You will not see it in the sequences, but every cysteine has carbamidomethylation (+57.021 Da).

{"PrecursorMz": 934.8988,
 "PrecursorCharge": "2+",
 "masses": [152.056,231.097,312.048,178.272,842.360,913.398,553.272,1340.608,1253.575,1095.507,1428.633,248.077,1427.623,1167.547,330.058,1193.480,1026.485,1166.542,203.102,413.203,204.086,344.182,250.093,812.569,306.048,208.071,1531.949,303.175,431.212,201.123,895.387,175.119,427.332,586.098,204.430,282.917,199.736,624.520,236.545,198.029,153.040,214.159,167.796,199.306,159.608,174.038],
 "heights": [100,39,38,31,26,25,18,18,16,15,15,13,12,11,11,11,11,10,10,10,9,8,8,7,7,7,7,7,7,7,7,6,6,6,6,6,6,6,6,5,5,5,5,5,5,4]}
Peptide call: TEISSSAS(+79.97)LASSDYSQR, probability 99%
Precursor mass error: -0.3 ppm
Observed mass: 1867.783 Da
Peak identities: 231.097 [b2], 842.360 [y7], 913.398 [y8], 553.272 [y4], 1340.608 [y13-H3PO4], 1253.575 [y12-H3PO4], 1095.507 [y10-H3PO4], 1428.633 [y14-H3PO4 isotope], 1427.623 [y14-H3PO4], 1167.547 [y11-H3PO4 isotope], 1193.480 [y10], 1026.485 [y9], 1166.542 [y11-H3PO4], 203.102 [a2], 413.203 [b4-H2O], 344.182 [b3], 303.175 [y2], 431.212 [b4], 201.123 [internal IS], 895.387 [y8-H2O], 175.119 [y1]

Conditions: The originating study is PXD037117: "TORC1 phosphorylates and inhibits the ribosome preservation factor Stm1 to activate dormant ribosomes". Organisms in this study: Saccharomyces cerevisiae and Homo sapiens. Sample details: extract: phosphopeptides (Fe(III)-IMAC enrichment). The spectra were recorded on Orbitrap Fusion Lumos.